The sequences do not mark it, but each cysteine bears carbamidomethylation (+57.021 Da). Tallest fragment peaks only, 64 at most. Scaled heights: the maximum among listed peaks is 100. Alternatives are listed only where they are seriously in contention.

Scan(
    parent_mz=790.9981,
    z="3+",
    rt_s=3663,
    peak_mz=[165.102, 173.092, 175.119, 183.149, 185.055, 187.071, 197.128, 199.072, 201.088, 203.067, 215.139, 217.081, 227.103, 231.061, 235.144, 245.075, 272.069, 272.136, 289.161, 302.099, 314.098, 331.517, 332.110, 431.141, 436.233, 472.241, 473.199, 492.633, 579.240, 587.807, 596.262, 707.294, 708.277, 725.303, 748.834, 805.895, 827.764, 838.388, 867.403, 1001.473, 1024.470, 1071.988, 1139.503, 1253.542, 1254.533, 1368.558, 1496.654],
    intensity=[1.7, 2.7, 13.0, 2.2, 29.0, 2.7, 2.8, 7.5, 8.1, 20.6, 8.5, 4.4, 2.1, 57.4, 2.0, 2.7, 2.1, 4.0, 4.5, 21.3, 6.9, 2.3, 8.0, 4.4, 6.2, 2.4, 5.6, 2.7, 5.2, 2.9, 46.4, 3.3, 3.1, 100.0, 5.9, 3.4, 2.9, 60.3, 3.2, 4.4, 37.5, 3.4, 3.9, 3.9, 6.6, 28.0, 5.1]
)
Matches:
1. DDAEDTDIKDNDWIECFNR: 99%
Modifications: only the fixed ones
Molecular formula: C98H143N27O40S
Monoisotopic mass: 2369.9706 Da
Backbone bonds with an ion: 14 of 18
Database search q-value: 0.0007
Residues the ladder does not order: D5-I8
Assigned peaks:
173.092 → int. AE-CO
175.119 → y1
187.071 → int. DA
199.072 → int. DT-H2O
201.088 → int. AE
203.067 → a2
217.081 → int. DT
231.061 → b2
245.075 → int. ED
272.136 → y2-NH3
289.161 → y2
302.099 → b3
314.098 → int. DTD-H2O
332.110 → int. DTD
431.141 → b4
436.233 → y3
472.241 → int. DIKD
473.199 → int. KDND
579.240 → y4-NH3
596.262 → y4
707.294 → y5-H2O
708.277 → y5-NH3
725.303 → y5
748.834 → y11++
838.388 → y6
1024.470 → y7
1139.503 → y8
1253.542 → y9
1368.558 → y10
1496.654 → y11

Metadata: Conditions of this sample: organism: Bacillus sp. Proteolytic enzyme: trypsin.